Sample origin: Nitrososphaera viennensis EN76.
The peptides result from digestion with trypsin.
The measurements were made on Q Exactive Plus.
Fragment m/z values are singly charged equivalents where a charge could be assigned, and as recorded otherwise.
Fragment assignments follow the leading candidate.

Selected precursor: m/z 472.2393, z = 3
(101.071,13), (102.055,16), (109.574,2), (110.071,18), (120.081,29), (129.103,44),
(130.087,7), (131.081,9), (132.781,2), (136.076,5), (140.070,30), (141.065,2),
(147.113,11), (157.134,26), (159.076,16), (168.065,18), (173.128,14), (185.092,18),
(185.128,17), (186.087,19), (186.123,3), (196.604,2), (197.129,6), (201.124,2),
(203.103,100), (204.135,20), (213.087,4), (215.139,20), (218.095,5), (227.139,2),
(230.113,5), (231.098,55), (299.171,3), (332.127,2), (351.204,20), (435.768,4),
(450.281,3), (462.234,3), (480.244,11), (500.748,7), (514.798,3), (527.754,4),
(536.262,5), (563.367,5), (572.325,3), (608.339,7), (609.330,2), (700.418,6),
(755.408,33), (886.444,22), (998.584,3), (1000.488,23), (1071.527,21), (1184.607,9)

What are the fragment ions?
m/z 147.113: y1+
m/z 204.135: y2+
m/z 351.204: y3+
m/z 480.244: y4+
m/z 608.339: y5+
m/z 755.408: y6+
m/z 886.444: y7+
m/z 1000.488: y8+
m/z 500.748: y8++
m/z 1071.527: y9+
m/z 536.262: y9++
m/z 1184.607: y10+
m/z 231.098: b2+
m/z 129.103: y1-H2O+
m/z 130.087: y1-NH3+
m/z 186.123: y2-H2O+
m/z 462.234: y4-H2O+
m/z 527.754: y9-NH3++
m/z 213.087: b2-H2O+
m/z 203.103: a2+
m/z 157.134: internal IA-CO
m/z 185.128: internal IA
m/z 186.087: internal AN
m/z 299.171: internal IAN
m/z 102.055: E immonium
m/z 120.081: F immonium

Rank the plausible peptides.
TEIANMFKEFGK
Estimated confidence: secure

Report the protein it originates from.
Uncharacterized protein (NVIE_000760, A0A060HBV5), residues 71 to 82.

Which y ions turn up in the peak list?
y1, y2, y3, y4, y5, y6, y7, y8, y9 and y10.

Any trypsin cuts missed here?
1 skipped, after K8.